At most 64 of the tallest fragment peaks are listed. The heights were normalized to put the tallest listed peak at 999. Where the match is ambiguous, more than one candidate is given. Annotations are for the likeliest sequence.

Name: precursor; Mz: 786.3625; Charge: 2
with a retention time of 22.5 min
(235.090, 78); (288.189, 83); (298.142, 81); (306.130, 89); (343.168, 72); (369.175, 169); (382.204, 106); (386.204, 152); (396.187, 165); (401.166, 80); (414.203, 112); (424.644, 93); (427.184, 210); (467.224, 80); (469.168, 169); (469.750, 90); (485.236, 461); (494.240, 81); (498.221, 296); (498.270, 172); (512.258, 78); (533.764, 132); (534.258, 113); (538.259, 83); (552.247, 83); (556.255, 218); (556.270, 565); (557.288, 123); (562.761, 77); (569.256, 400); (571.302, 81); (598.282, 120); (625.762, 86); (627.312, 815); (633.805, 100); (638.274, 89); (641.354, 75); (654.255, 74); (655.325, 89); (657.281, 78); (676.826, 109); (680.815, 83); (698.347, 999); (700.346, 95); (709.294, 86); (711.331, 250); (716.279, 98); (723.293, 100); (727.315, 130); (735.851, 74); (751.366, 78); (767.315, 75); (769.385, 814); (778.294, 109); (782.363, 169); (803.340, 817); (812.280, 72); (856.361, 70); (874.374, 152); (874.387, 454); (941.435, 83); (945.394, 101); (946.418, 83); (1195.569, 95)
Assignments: 235.090 -> y(2)+ +SE, 306.130 -> y(3)+ +A, 803.340 -> y(8)+, 874.374 -> y(9)+ +A, 414.203 -> b(5)+, 485.236 -> b(6)+ +A, 556.270 -> b(7)+ +A, 627.312 -> b(8)+ +A, 698.347 -> b(9)+ +A, 769.385 -> b(10)+ +A, 1195.569 -> b(14)+, 856.361 -> y(9)-H2O+, 396.187 -> b(5)-H2O+, 467.224 -> b(6)-H2O+, 538.259 -> b(7)-H2O+, 751.366 -> b(10)-H2O+, 386.204 -> a(5)+, 298.142 -> internal PAE, 369.175 -> internal APAE, 401.166 -> internal AEEA, 427.184 -> internal PAEE, 498.221 -> internal PAEEA, 569.256 -> internal PAEEAA
Shortlist:
1) AAEAAAAAAAPAEEAASE | 99%
Elemental formula: C64H102N18O28
Intensity explained: 60%
Backbone bonds with an ion: 9 of 17
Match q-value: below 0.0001
From protein: Small ribosomal subunit protein bS16 (rpsP, Q57B65)
Neutral mass: 1570.710 Da

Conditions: Species sampled: Brucella abortus. Sample conditions: material: cell lysate; extract: Strep-tag affinity pull-down of MpcA (MagStrep XT beads). Enzymatic digestion was performed using trypsin. Note that the instrument was timsTOF Pro.